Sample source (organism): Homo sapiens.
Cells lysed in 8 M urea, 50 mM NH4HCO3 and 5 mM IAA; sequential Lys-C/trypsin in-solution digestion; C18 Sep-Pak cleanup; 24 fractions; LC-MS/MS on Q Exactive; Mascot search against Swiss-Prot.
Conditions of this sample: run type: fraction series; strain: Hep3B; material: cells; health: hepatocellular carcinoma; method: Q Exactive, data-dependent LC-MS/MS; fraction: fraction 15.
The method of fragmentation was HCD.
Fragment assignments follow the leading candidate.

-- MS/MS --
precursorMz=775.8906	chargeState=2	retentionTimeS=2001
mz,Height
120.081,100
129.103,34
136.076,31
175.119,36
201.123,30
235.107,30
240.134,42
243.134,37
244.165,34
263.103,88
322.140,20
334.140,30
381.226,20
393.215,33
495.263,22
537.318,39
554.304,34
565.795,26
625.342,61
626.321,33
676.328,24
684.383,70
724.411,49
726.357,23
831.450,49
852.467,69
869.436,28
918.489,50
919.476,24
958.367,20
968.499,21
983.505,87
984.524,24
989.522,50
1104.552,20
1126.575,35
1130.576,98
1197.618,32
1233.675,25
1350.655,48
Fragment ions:
* 175.119 = y1
* 554.304 = y4
* 625.342 = y5
* 724.411 = y6
* 852.467 = y7
* 983.505 = y8
* 1130.576 = y9
* 565.795 = y9 2+
* 1350.655 = y11
* 726.357 = y12 2+
* 201.123 = b2
* 240.134 = b3-H2O
* 243.134 = LE internal
* 322.140 = TGY internal
* 120.081 = immonium F
* 136.076 = immonium Y
Candidate peptides:
1. VTGYFMQVAHLER (secure, 99%)
Formula: C70H107N19O19S | Calculated mass: 1549.7711 Da | Matched intensity: 49% | Bonds covered: 9 of 12 | Source protein: ATP-dependent RNA helicase DHX15 (DHX15, O43143) | Precursor neutral mass: 1549.767 Da